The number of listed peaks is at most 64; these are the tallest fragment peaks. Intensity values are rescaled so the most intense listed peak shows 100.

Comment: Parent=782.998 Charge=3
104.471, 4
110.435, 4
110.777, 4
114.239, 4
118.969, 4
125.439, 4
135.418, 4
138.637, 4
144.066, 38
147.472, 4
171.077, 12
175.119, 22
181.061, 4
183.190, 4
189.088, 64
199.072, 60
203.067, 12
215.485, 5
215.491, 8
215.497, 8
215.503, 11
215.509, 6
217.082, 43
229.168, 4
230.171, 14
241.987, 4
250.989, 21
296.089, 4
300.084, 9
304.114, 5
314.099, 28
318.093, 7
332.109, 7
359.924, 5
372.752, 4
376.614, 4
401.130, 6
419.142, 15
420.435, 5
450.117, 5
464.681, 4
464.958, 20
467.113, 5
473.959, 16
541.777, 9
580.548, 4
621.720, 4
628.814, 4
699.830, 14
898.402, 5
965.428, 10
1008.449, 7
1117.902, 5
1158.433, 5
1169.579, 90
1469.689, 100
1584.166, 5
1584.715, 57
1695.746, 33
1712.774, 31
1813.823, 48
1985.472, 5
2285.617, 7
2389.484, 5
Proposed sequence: DTDSDTQDANDSSC[+57.0215]K[+229.1629]SSER, probability 99%
Mods: carbamidomethylation on C14 and a TMT 6/10/11-plex tag on K15
Molecular formula: C85[13C]4H144N27[15N]O44S
Calculated monoisotopic mass: 2345.9716 Da
Share of listed intensity explained: 70%
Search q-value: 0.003
Residues the ladder does not order: D1-T2, N10-D11, S13-E18
Explained peaks:
104.471, 4 ?
110.435, 4 ?
110.777, 4 ?
114.239, 4 ?
118.969, 4 ?
125.439, 4 ?
135.418, 4 ?
138.637, 4 ?
144.066, 38 ?
147.472, 4 ?
171.077, 12 ?
175.119, 22 y1
181.061, 4 ?
183.190, 4 ?
189.088, 64 a2
199.072, 60 b2-H2O
203.067, 12 int DS
215.485, 5 ?
215.491, 8 ?
215.497, 8 ?
215.503, 11 ?
215.509, 6 ?
217.082, 43 b2
229.168, 4 ?
230.171, 14 whole tag
241.987, 4 ?
250.989, 21 ?
296.089, 4 ?
300.084, 9 int DSD-H2O
304.114, 5 a3
314.099, 28 b3-H2O
318.093, 7 int DSD
332.109, 7 b3
359.924, 5 ?
372.752, 4 ?
376.614, 4 ?
401.130, 6 b4-H2O
419.142, 15 b4
420.435, 5 ?
450.117, 5 ?
464.681, 4 ?
464.958, 20 ?
467.113, 5 ?
473.959, 16 ?
541.777, 9 y7^2
580.548, 4 ?
621.720, 4 ?
628.814, 4 ?
699.830, 14 y10^2
898.402, 5 y14-H2O^2
965.428, 10 ?
1008.449, 7 y16^2
1117.902, 5 ?
1158.433, 5 ?
1169.579, 90 y8
1469.689, 100 y11
1584.166, 5 ?
1584.715, 57 y12
1695.746, 33 y13-NH3
1712.774, 31 y13
1813.823, 48 y14
1985.472, 5 ?
2285.617, 7 ?
2389.484, 5 ?

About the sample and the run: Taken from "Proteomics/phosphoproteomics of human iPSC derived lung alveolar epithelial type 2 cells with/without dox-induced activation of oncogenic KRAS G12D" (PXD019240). Source species: Homo sapiens. Sample conditions: strain: iPSC line with NKX2-1 GFP and SFTPC tdTomato reporters; material: iPSC-derived alveolar epithelial type 2 cells; genotype: doxycycline-inducible KRAS G12D in AAVS1; extract: whole proteome; tmt mix: doxycycline vs vehicle. Protease for the digest: trypsin. The instrument was Q Exactive HF-X. Fragment m/z values are singly charged equivalents where a charge could be assigned, and as recorded otherwise.